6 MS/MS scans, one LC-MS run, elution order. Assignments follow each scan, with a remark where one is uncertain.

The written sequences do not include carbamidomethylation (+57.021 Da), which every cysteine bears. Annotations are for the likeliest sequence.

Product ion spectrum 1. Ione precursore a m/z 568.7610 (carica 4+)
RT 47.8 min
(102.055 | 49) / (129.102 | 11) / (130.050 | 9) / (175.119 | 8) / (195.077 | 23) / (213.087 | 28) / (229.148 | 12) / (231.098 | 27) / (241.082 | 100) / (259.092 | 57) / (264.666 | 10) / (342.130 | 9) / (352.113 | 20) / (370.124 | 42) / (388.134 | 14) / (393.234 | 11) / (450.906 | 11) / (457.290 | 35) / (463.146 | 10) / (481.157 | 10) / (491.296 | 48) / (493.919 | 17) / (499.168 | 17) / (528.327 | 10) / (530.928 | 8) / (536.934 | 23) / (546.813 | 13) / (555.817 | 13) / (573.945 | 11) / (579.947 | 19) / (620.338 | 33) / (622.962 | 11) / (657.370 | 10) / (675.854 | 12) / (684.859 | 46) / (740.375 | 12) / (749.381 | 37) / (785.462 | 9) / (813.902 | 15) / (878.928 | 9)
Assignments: 175.119 (y1 +R); 457.290 (y4 +PGK); 229.148 (y4^2); 528.327 (y5 +A); 264.666 (y5^2); 657.370 (y6 +E); 785.462 (y7 +K); 393.234 (y7^2); 491.296 (y9^2 +PV); 555.817 (y10^2 +E); 620.338 (y11^2 +E); 684.859 (y12^2 +E); 749.381 (y13^2 +E); 813.902 (y14^2 +E); 259.092 (b2 +EE); 388.134 (b3 +E); 546.813 (y10-H2O^2); 675.854 (y12-H2O^2); 740.375 (y13-H2O^2); 241.082 (b2-H2O); 370.124 (b3-H2O); 499.168 (b4-H2O); 102.055 (a1); 231.098 (a2)
Candidates: {"EEEEEEEEEEPVKEAPGKR": "99%"}
Backbone bonds with an ion: 13 of 18 | Protein's organism: Homo sapiens

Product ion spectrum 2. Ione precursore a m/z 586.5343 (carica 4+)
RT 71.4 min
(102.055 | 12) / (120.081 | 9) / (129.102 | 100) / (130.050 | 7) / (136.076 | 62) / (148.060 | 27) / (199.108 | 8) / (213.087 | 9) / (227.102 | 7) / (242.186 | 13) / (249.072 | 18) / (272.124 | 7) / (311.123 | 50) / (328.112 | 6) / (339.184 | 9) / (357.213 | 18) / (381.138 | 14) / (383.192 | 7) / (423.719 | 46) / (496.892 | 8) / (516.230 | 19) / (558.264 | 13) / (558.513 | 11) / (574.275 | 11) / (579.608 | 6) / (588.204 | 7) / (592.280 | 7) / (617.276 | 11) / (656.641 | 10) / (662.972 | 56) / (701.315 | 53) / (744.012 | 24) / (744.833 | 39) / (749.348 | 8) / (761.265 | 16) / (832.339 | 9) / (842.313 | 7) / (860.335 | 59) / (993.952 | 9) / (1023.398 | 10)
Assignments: 249.072 (y2 +DD); 423.719 (y7^2); 574.275 (y9^2 +WD); 744.833 (y12^2 +PED); 496.892 (y12^3); 592.280 (y15^3 +ASK); 993.952 (y17^2 +PD); 662.972 (y17^3); 701.315 (y18^3 +D); 744.012 (y19^3 +K); 558.264 (y19^4); 242.186 (b2 +IK); 357.213 (b3 +D); 749.348 (b13^2); 328.112 (int(DPD)); 102.055 (imm. E); 558.513 (y19^4 13C)
Candidates: {"IKDPDASKPEDWDERAKIDD": "90%"}
Backbone bonds with an ion: 8 of 19 | Protein's organism: Homo sapiens

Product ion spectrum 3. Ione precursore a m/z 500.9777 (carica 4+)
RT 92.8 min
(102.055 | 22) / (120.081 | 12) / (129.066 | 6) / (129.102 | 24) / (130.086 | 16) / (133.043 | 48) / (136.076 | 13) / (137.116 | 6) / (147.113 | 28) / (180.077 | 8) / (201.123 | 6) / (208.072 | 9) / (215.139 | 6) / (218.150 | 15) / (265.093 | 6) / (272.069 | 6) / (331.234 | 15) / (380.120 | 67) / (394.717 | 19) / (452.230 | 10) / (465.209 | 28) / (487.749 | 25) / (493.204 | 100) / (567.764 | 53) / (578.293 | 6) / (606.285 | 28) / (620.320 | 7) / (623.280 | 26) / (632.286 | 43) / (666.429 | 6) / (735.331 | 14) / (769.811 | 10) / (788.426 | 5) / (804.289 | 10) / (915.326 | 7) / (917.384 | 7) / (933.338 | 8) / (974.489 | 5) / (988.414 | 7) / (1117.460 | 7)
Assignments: 147.113 (y1 +K); 218.150 (y2 +A); 331.234 (y3 +L); 788.426 (y7); 394.717 (y7^2); 452.230 (y8^2 +D); 974.489 (y9 +A); 487.749 (y9^2); 567.764 (y10^2 +C); 632.286 (y11^2 +E); 129.102 (y1-H2O); 130.086 (y1-NH3); 201.123 (y2-NH3); 623.280 (y11-H2O^2); 102.055 (imm. E); 133.043 (imm. C(cam))
Candidates: {"(ac)-CHGDLLECADDRADLAK": "99%"}
Backbone bonds with an ion: 8 of 16 | Protein's organism: Homo sapiens

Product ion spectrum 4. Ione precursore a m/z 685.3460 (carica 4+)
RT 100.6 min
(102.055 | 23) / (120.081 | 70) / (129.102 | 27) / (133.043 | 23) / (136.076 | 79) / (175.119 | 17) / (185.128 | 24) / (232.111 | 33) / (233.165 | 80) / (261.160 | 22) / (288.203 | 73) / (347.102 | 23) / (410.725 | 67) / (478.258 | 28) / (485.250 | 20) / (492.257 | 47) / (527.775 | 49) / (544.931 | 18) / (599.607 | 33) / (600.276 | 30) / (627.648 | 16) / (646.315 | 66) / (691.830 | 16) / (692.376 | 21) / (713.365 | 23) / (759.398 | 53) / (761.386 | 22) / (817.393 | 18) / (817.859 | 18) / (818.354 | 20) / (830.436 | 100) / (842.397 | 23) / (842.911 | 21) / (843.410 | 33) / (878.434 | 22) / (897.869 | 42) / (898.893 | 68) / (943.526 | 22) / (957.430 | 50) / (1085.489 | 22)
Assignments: 175.119 (y1 +R); 288.203 (y2 +L); 646.315 (y5 +NED); 759.398 (y6 +L); 830.436 (y7 +A); 943.526 (y8 +I); 761.386 (y13^2); 842.911 (y14^2 +Y); 878.434 (y15^2 +A); 410.725 (b7^2); 492.257 (b8^2 +Y); 527.775 (b9^2 +A); 544.931 (b14^3); 185.128 (int(IA)); 102.055 (imm. E); 136.076 (imm. Y); 843.410 (y14^2 13C)
Candidates: {"LLRGHDQYAYDGKDYIALNEDLR": "80%", "LLRGHN(deam)QYAYDGKDYIALNEDLR": "10%"}

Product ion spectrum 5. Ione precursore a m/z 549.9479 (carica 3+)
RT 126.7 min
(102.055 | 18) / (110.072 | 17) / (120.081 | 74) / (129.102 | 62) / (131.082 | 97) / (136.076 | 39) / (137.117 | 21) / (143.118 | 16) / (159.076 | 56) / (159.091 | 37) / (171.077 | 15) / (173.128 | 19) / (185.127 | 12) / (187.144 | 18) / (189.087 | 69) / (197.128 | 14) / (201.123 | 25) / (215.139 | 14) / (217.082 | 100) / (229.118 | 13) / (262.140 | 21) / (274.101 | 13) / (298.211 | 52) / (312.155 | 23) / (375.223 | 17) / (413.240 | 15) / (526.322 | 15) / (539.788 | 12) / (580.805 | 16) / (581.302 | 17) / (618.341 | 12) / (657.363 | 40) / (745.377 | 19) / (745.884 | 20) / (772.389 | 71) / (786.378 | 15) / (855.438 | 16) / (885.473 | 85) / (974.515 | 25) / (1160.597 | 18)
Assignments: 262.140 (y2 +KD); 375.223 (y3 +L); 618.341 (y5 +KD); 974.515 (y8 +DIQ); 1160.597 (y9 +W); 580.805 (y9^2); 745.377 (y12^2 +DTL); 159.076 (b2 +SA); 274.101 (b3 +D); 772.389 (y13-NH3^2); 131.082 (a2); 159.091 (imm. W); 581.302 (y9^2 13C); 745.884 (y12^2 13C)
Candidates: {"SADTLWDIQKDLKD": "99%"}
Backbone bonds with an ion: 7 of 13 | Protein's organism: Homo sapiens

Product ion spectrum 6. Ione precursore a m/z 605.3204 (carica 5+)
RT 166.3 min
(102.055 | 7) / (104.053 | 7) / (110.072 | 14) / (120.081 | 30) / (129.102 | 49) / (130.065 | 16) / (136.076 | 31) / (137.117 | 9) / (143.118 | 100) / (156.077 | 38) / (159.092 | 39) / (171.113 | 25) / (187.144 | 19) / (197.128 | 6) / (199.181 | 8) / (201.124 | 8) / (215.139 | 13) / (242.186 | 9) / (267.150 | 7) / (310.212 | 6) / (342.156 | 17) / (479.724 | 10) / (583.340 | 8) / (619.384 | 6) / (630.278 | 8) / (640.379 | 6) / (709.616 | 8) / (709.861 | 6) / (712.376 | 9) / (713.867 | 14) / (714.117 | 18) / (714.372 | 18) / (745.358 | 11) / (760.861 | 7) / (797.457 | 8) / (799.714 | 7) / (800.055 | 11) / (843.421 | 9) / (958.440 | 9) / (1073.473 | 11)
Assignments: 156.077 (y1 +H); 342.156 (y2 +W); 583.340 (y4 +KI); 712.376 (y5 +E); 843.421 (y6 +M); 958.440 (y7 +D); 479.724 (y7^2); 1073.473 (y8 +D); 630.278 (y9^2 +W); 745.358 (y18^3); 799.714 (y19^3 +Y); 171.113 (b2 +GI); 143.118 (a2); 187.144 (int(LT-CO)); 197.128 (int(LT-H2O)); 215.139 (int(LT)); 242.186 (int(LK)); 102.055 (imm. E); 104.053 (imm. M); 110.072 (imm. H); 136.076 (imm. Y); 159.092 (imm. W); 800.055 (y19^3 13C)
Candidates: {"GILTLKYPIEHGIITNWDDMEKIWH": "90%"}
Backbone bonds with an ion: 11 of 24

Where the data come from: Source species: Homo sapiens. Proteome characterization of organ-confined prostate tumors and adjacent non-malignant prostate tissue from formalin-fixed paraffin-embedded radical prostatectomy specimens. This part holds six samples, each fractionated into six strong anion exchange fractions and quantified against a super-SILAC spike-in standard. Experimental condition: material: prostate tissue, FFPE radical prostatectomy; extract: whole cell protein extract, FASP digest; method: super-SILAC spike-in, SAX fractionation, Q Exactive. Fragmentation: HCD.